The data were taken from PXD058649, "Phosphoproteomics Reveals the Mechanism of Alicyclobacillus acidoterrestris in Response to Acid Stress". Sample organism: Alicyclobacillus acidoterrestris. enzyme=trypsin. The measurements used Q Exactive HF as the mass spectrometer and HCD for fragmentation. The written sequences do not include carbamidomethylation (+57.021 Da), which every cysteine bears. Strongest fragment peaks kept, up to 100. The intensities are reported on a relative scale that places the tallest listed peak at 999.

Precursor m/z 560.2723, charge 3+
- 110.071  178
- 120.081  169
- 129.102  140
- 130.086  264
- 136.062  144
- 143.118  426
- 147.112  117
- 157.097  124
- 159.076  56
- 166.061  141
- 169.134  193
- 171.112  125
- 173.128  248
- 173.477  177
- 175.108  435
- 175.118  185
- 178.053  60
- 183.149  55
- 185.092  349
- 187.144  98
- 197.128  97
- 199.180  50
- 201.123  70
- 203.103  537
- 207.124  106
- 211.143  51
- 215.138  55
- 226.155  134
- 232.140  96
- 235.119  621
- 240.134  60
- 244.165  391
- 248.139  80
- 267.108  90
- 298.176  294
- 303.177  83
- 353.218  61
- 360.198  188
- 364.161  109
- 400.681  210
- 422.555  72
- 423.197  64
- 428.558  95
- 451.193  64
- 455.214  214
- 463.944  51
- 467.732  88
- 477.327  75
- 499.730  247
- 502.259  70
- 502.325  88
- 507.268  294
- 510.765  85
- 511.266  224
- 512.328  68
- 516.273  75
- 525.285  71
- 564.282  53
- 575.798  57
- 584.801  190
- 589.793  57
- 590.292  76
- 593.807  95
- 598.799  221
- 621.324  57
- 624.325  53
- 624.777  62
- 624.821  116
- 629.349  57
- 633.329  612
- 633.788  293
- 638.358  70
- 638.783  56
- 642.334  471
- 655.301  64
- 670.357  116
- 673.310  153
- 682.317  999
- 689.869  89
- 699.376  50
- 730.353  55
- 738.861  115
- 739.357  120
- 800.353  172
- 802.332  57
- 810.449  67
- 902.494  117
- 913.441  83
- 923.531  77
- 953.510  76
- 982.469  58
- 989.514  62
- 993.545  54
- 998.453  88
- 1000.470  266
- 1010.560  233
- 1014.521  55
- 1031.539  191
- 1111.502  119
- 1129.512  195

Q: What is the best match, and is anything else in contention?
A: TTIPHES(+79.97)LGRFGAGR (0.99)

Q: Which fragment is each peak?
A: 110.071 (immonium H), 120.081 (immonium F), 143.118 (internal LG-CO), 171.112 (internal LG), 175.108 (a2+), 175.118 (y1+), 183.149 (internal IP-CO), 185.092 (b2-H2O+), 187.144 (internal TI-CO), 197.128 (internal TI-H2O), 203.103 (b2+), 207.124 (internal PH-CO), 211.143 (internal IP), 215.138 (internal TI), 232.140 (y2+), 235.119 (internal PH), 267.108 (internal HE), 298.176 (b3-H2O+), 303.177 (y3+), 360.198 (y4+), 364.161 (internal PHE), 455.214 (y12+++), 507.268 (y5+), 516.273 (y10-H3PO4++), 584.801 (y11-H3PO4++), 624.777 (y11-H2O++), 633.329 (y12-H3PO4++), 633.788 (y11++), 673.310 (y12-H2O++), 682.317 (y12++), 689.869 (y13-H3PO4++), 730.353 (y13-NH3++), 738.861 (y13++), 739.357 (y13++ M+1), 902.494 (y9-H3PO4+), 982.469 (y9-H2O+), 1000.470 (y9+), 1031.539 (y10-H3PO4+), 1111.502 (y10-H2O+), 1129.512 (y10+)